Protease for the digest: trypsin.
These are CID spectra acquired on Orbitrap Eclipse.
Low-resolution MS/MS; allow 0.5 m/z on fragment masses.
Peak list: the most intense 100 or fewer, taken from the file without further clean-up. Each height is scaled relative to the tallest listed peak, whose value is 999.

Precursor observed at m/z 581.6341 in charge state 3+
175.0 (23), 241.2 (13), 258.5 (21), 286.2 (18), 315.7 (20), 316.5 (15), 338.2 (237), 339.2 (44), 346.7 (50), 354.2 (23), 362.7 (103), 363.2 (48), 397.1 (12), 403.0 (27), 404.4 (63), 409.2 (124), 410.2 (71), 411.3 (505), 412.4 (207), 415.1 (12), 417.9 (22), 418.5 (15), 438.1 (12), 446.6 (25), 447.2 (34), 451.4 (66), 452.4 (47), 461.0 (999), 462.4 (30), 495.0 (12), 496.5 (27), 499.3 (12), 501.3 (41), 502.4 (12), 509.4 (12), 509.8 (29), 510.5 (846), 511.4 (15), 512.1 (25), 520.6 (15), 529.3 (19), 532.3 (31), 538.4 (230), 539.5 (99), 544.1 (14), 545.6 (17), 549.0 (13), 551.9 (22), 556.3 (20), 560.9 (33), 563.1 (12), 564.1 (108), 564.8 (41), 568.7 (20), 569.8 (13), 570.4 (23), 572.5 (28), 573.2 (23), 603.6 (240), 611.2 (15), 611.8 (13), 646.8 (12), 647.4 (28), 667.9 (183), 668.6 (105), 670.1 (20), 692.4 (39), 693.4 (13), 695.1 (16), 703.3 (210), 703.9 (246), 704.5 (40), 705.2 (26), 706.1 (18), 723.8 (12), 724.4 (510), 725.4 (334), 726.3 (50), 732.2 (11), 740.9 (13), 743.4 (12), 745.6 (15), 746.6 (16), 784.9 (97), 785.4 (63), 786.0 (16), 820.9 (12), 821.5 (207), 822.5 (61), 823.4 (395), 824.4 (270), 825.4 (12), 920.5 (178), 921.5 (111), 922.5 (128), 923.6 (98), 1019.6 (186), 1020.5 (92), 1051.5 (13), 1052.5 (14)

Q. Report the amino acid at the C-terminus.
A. R = arginine.

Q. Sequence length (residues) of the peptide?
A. 11 residues.

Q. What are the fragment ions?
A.
m/z 338.2: y2+
m/z 409.2: y3+
m/z 538.4: y4+
m/z 724.4: y5+
m/z 362.7: y5++
m/z 823.4: y6+
m/z 922.5: y7+
m/z 404.4: b1+
m/z 692.4: b3+
m/z 821.5: b4+
m/z 411.3: b4++
m/z 920.5: b5+
m/z 461.0: b5++
m/z 1019.6: b6+
m/z 510.5: b6++
m/z 603.6: b7++
m/z 667.9: b8++
m/z 703.3: b9++
m/z 784.9: b10++
m/z 501.3: b6-H2O++
m/z 539.5: y4+ iso1
m/z 693.4: b3+ iso1
m/z 822.5: b4+ iso1
m/z 824.4: y6+ iso1
m/z 921.5: b5+ iso1
m/z 1020.5: b6+ iso1

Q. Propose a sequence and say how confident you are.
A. (tmtpro)-VC(cam)QEVVWEAYR, 99%

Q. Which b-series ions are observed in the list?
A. b1, b3, b4, b5, b6, b7, b8, b9 and b10.

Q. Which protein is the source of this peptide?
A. Interphotoreceptor matrix proteoglycan 1 (Impg1, Q8R1W8), residues 100 to 110.

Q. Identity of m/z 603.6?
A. m/z 603.6 is due to b7++, that is, the first 7 residues (VCQEVVW), charge 2+.